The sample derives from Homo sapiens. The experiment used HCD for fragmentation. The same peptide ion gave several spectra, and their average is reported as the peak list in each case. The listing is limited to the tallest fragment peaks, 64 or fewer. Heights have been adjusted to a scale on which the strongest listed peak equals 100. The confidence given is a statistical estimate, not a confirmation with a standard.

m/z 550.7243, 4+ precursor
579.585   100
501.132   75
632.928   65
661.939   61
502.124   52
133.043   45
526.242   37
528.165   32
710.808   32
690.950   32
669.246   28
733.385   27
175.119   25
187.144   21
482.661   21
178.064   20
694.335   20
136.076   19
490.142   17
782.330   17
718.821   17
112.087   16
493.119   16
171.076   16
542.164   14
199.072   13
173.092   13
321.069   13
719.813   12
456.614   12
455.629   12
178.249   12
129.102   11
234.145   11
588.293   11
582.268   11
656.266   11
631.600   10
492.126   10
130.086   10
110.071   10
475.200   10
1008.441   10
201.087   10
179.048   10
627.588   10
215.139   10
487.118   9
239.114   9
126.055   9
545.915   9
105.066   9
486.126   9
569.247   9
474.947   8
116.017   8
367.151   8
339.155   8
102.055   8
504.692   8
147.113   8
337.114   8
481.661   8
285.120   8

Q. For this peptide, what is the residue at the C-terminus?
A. Arginine (R)

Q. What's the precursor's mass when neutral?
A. Computed: 2198.868 Da. Method: (m/z − 1.00728) × 4.

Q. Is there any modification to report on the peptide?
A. Yes. On the peptide: carbamidomethylation on C4, carbamidomethylation on C5, carbamidomethylation on C8, carbamidomethylation on C9, carbamidomethylation on C10 and carbamidomethylation on C15.

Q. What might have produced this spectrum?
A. ESSC[Carbamidomethyl]C[Carbamidomethyl]RPC[Carbamidomethyl]C[Carbamidomethyl]C[Carbamidomethyl]VRPVC[Carbamidomethyl]GR (very high, 99%)

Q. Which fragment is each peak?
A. 102.055 a1; 112.087 R-NH3 immonium; 133.043 C(cam) immonium; 175.119 y1; 199.072 b2-H2O; 474.947 y14++++; 475.200 y14++++ 13C; 526.242 y12+++; 579.585 y13+++; 582.268 y9++; 588.293 y5; 632.928 y14+++; 661.939 y15+++; 690.950 y16+++; 710.808 y11++